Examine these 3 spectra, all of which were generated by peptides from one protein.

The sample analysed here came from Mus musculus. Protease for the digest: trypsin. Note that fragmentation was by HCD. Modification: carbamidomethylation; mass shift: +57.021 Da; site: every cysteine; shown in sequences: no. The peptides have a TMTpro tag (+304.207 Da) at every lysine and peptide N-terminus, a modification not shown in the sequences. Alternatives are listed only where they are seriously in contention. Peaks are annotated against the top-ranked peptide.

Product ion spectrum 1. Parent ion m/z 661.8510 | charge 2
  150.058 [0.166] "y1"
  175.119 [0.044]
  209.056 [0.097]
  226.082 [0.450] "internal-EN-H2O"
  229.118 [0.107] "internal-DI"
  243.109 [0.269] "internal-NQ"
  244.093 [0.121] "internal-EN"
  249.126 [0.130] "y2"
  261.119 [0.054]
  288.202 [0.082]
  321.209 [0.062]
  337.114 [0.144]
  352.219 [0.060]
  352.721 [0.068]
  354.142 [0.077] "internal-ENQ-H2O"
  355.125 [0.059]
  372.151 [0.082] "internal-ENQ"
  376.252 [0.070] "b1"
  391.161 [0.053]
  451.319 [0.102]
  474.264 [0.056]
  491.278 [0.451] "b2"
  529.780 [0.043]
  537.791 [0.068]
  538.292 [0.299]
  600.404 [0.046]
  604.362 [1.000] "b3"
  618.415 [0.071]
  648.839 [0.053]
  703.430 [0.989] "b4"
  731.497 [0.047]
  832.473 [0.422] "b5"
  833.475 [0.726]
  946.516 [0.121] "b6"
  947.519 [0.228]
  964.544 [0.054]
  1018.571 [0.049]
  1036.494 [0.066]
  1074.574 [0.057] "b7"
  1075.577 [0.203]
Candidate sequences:
  ADIVENQVM	confident

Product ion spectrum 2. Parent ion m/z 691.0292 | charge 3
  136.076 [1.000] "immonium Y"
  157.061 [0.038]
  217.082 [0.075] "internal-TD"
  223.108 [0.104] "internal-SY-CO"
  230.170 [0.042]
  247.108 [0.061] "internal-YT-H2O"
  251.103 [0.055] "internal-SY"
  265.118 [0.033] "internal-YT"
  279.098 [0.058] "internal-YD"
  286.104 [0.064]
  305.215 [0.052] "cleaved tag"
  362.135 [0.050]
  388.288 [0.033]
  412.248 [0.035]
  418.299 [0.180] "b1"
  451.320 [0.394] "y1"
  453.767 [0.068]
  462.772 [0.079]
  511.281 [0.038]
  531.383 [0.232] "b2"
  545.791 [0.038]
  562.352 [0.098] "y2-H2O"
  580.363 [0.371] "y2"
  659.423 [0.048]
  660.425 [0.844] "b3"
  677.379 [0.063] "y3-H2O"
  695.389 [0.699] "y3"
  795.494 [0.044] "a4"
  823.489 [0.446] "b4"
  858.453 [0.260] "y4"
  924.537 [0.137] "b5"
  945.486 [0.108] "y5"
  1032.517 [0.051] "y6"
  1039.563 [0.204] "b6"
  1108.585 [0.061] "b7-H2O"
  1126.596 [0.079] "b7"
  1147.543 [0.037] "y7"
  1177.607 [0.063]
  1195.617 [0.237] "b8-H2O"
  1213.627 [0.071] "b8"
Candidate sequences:
  LLEYTDSSYDEK	confident

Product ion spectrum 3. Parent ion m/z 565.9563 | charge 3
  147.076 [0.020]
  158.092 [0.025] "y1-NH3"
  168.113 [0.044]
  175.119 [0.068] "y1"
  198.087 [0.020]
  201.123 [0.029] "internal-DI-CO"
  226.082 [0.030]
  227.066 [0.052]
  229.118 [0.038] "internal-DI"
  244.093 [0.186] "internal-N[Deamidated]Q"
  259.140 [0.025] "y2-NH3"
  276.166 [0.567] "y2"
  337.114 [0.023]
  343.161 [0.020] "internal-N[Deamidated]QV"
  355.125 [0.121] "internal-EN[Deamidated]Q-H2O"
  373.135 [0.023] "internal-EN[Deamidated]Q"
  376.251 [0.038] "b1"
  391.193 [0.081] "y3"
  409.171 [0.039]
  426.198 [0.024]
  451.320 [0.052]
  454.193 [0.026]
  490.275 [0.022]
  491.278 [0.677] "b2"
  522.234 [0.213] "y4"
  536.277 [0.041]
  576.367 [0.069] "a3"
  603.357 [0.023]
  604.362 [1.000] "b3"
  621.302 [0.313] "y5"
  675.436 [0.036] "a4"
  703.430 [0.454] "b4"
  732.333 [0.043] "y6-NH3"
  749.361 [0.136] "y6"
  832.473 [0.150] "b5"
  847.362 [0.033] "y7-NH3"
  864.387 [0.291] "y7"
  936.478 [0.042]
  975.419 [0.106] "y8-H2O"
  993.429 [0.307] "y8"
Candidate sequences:
  ADIVEN[Deamidated]QVMDTR	confident

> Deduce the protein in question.
Glutathione S-transferase Mu 1 (Gstm1, P10649).

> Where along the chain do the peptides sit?
LLEYTDSSYDEK (20-31), ADIVENQVM (97-105), ADIVENQVMDTR (97-108).

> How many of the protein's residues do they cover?
24 of 218 residues, which is 11%.